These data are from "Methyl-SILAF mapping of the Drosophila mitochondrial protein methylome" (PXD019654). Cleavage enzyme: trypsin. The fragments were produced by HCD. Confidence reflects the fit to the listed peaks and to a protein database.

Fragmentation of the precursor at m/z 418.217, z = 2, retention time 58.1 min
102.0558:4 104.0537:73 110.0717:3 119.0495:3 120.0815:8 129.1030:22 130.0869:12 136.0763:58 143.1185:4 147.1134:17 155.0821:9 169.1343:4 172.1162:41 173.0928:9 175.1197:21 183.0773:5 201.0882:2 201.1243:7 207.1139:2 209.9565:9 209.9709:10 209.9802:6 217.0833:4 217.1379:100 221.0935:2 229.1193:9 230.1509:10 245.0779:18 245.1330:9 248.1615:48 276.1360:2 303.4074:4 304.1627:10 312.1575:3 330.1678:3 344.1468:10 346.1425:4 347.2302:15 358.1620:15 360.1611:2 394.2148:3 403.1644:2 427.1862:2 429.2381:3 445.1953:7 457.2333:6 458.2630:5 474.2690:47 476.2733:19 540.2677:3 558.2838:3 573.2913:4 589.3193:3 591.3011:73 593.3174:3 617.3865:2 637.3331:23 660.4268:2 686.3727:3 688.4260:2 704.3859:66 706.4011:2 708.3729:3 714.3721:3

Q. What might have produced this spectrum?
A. MLDEVTK, high

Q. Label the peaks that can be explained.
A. Imm-E = 102.0558, Imm-M = 104.0537, y1-H2O+ = 129.1030, y1-NH3+ = 130.0869, y1+ = 147.1134, VT internal = 201.1243, DE-CO internal = 217.0833, a2+ = 217.1379, LD internal = 229.1193, y2-H2O+ = 230.1509, DE internal = 245.0779, b2+ = 245.1330, y2+ = 248.1615, EVT-H2O internal = 312.1575, EVT internal = 330.1678, DEV internal = 344.1468, y3+ = 347.2302, LDE internal = 358.1620, b3+ = 360.1611, DEVT internal = 445.1953, LDEV internal = 457.2333, y4-H2O+ = 458.2630, y4+ = 476.2733, y5-H2O+ = 573.2913, y5+ = 591.3011, y6-H2O+ = 686.3727, y6+ = 704.3859